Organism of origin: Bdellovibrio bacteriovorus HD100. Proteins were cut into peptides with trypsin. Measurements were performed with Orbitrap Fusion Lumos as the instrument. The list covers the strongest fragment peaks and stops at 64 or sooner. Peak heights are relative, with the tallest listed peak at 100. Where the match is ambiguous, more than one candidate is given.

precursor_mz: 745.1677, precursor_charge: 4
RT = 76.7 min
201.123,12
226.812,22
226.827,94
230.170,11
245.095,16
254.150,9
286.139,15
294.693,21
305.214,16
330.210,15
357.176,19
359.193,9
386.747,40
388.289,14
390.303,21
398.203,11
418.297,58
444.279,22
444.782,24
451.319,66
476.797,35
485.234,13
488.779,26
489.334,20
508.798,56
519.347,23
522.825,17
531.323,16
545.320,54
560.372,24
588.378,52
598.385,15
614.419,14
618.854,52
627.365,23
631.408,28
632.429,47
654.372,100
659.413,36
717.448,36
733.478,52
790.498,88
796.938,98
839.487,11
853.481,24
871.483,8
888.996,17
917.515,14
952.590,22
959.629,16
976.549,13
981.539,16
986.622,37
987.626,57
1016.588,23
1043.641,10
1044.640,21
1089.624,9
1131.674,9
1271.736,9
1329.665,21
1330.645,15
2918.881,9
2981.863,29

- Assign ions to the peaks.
  451.319: y1 +K[TMTpro]; 588.378: y2 +H; 294.693: y2^2; 659.413: y3 +A; 330.210: y3^2; 1016.588: y6 +PM[Oxidation]L; 508.798: y6^2; 871.483: y14^2; 976.549: b6; 488.779: b6^2; 1089.624: b7 +I; 545.320: b7^2; 618.854: b8^2 +F; 654.372: b9^2 +A; 796.938: b12^2 +IGD; 853.481: b13^2 +I; 888.996: b14^2 +A; 917.515: b15^2 +G; 981.539: b16^2 +Q; 952.590: y6-64; 476.797: y6-64^2; 839.487: y14-64^2; 245.095: internal-PM[Oxidation]; 286.139: internal-IGD; 357.176: internal-AIGD; 305.214: tag ion

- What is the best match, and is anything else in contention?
  [TMTpro]-RTNVSNIFAIGDIAGQPM[Oxidation]LAHK[TMTpro]
Confidence in the match: high, 99%

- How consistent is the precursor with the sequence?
  Error -1.6 ppm vs. calculated m/z 745.1689.

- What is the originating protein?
  Dihydrolipoyl dehydrogenase (pdhD, Q6MPR7), residues 301 to 322.

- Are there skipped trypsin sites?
  Uncut after R1; total 1.

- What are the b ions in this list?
  b6, b7, b8, b9, b12, b13, b14, b15 and b16.